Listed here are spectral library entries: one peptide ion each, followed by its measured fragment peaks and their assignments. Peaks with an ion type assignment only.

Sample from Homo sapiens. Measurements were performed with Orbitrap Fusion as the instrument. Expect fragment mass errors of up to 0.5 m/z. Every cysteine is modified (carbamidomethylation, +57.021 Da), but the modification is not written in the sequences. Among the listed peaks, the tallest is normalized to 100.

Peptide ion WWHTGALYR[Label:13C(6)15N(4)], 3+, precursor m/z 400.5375
136.1 32 Y immonium
159.1 100 W immonium
167.1 24 y1-H2O
185.1 97 y1
267.1 15 y4(2+)
330.2 32 y2-H2O
348.1 47 y2
405.2 24 y7-H2O(2+)
461.3 31 y3
532.3 18 y4
589.3 59 y5
590.3 15 y5 iso1
690.4 56 y6
691.4 16 y6 iso1
Confidence: almost certain, 99%

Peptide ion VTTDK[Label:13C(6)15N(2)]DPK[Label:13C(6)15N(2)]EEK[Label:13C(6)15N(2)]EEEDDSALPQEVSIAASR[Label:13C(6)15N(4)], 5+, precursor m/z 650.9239
173.1 20 a2
183.1 16 b2-H2O
185.1 23 y1
201.0 26 b2
272.1 16 y2
343.2 20 y3
414.2 47 y4
415.2 15 y4 iso1
527.3 27 y5
534.4 17 y10(2+)
614.4 100 y6
615.3 38 y6 iso1
668.3 78 b6
669.3 22 b6 iso1
713.4 35 y7
714.3 15 y7 iso1
842.4 36 y8
843.4 18 y8 iso1
970.5 16 y9
1027.5 21 b18-NH3(2+) or b18-H2O(2+)
1036.1 61 b18(2+)
Confidence: almost certain, 99%

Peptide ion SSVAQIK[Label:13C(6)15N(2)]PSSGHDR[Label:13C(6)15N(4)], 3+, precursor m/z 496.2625
147.0 18 a2
175.0 13 b2
185.1 20 y1
256.1 16 b3-H2O or y7(3+)
274.1 6 b3
383.1 10 y7(2+)
451.2 11 y8(2+)
581.3 7 y5
607.5 16 y11(2+)
668.3 9 y6
747.3 8 y7-H2O
765.3 100 y7
766.3 35 y7 iso1
901.4 20 y8
902.4 7 y8 iso1
1014.5 13 y9
1015.5 6 y9 iso1
Confidence: almost certain, 99%